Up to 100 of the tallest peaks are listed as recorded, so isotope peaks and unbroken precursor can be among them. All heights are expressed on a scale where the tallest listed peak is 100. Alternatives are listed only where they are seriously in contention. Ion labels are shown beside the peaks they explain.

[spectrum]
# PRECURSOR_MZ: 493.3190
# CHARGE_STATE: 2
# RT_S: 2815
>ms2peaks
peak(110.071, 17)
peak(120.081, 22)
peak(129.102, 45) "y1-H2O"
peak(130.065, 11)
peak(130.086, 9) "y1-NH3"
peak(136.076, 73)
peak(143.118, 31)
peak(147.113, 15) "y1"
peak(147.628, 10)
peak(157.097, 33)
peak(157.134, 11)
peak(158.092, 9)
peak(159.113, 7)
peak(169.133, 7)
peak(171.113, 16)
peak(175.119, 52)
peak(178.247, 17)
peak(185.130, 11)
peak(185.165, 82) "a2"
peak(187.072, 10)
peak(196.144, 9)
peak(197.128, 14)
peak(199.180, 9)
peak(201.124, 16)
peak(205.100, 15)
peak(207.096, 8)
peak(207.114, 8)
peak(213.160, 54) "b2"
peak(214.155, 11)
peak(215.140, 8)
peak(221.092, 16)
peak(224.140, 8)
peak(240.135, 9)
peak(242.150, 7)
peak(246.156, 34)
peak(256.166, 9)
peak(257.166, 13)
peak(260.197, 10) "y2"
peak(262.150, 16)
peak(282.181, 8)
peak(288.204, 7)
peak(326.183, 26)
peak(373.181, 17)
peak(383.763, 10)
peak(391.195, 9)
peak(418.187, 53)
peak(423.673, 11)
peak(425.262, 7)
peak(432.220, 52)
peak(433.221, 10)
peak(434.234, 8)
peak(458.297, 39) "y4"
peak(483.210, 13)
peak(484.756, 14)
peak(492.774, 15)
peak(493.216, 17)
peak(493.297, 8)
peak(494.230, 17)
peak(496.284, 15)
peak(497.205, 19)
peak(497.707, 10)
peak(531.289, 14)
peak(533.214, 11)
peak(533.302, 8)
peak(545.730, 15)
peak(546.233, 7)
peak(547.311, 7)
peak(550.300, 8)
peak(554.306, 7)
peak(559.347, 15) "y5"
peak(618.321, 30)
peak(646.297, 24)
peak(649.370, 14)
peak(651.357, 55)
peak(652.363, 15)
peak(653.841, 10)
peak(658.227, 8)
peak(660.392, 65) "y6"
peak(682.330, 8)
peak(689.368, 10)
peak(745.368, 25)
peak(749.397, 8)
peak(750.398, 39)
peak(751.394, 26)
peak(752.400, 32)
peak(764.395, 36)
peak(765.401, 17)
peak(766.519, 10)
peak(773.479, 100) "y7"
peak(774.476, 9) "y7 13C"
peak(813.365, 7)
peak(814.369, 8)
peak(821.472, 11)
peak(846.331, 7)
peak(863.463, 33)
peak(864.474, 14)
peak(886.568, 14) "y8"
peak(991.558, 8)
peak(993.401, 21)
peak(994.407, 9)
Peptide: VLITTPTIK (almost certain)
Modified residues: none
Chemical formula: C46H84N10O13
Species: Moorella thermoacetica
Observed mass: 984.623 Da
Probable co-eluting peptide: VAADEKVDVEFVR, 3+, precursor 492.93. Ions: b2 171.11, y1 175.12, b3 242.15, y4 550.30, y5 649.37, y6 764.40, y7 863.46, y8 991.56

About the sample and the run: Taxonomy: Moorella thermoacetica ATCC 39073. Experimental condition: strain: ATCC 39073. Protein cleavage by trypsin. How were the spectra acquired? On Orbitrap Fusion Lumos, using HCD.